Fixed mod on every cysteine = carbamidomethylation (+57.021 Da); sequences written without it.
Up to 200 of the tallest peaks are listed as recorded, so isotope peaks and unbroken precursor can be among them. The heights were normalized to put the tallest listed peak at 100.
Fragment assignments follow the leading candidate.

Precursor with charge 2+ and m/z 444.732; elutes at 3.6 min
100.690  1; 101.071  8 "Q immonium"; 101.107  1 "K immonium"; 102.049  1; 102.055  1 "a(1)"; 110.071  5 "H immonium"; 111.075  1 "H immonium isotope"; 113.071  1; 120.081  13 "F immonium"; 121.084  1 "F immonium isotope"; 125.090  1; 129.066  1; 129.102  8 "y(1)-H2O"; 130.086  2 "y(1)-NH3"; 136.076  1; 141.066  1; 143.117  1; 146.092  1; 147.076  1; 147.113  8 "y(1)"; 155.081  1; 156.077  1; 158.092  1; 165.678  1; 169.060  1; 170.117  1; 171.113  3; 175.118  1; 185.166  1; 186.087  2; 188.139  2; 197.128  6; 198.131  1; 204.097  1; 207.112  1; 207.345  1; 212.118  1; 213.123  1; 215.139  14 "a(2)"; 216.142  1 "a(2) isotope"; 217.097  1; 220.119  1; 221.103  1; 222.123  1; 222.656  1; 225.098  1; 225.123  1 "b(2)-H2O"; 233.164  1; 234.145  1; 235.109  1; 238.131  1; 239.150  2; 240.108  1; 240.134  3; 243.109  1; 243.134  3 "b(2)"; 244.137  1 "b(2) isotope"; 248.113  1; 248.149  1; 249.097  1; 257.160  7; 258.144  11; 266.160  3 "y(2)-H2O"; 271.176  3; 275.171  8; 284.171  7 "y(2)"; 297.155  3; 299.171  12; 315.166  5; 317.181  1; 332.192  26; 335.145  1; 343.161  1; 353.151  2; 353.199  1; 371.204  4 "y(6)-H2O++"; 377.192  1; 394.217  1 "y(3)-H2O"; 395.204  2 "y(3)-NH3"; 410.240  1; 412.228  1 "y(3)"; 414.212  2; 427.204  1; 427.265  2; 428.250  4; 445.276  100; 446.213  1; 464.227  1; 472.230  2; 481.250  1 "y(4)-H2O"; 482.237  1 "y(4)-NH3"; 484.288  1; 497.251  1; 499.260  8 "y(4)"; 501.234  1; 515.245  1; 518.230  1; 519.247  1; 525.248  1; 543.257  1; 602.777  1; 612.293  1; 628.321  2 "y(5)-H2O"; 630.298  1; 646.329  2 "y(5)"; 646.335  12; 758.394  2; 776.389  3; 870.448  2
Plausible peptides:
1. ELFSQHK (confidence 0.98)
Mods: none; Molecular formula: C40H61N11O12; Matched intensity: 28%; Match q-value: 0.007; Order not shown by the fragments: E1-L2

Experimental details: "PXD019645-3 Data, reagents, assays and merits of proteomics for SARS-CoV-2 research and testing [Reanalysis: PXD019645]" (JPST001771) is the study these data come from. Sample conditions: material: cells. The digesting enzyme was trypsin. Measured on Orbitrap Fusion Lumos.